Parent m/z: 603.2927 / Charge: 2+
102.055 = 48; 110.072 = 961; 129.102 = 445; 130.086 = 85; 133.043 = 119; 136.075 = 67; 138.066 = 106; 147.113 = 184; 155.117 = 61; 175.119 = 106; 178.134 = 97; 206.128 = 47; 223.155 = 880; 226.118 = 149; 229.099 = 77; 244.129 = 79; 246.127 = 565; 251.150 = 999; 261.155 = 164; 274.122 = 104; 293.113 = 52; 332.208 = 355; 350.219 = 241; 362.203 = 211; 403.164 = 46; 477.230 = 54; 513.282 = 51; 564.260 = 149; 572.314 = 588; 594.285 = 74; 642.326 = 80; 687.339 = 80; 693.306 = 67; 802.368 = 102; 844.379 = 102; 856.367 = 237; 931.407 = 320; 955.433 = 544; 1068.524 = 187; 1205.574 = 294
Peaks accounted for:
| m/z | ion |
|---|---|
| 147.113 | y(1) +K |
| 261.155 | y(2) +N |
| 362.203 | y(3) +T |
| 477.230 | y(4) +D |
| 564.260 | y(5) +S |
| 693.306 | y(6) +E |
| 856.367 | y(7) +Y |
| 955.433 | y(8) +V |
| 1068.524 | y(9) +L |
| 251.150 | b(2) +HL |
| 350.219 | b(3) +V |
| 513.282 | b(4) +Y |
| 642.326 | b(5) +E |
| 844.379 | b(7) +SD |
| 129.102 | y(1)-H2O |
| 130.086 | y(1)-NH3 |
| 244.129 | y(2)-NH3 |
| 274.122 | y(5)-NH3++ |
| 332.208 | b(3)-H2O |
| 223.155 | a(2) |
| 594.285 | parent-H2O++ |
| 1205.574 | parent |
| 293.113 | int(YE) |
| 102.055 | imm E |
| 110.072 | imm H |
| 136.075 | imm Y |
Matches:
- HLVYESDTNK: 99%
PTMs: none | Formula: C52H80N14O19 | Precursor error: -1.3 ppm | Share of listed intensity explained: 73% | Bonds covered: 9 of 9 | Source protein: Calumenin-A (calua, Q6IQP3) | Residues: 272-281 | Taxon: Danio rerio | Measured neutral mass: 1204.571 Da

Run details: The sample is from Danio rerio. Sample conditions: material: larval heads. Digestion: trypsin. Instrument | Q Exactive. Note that fragments of known charge are reported as if singly charged.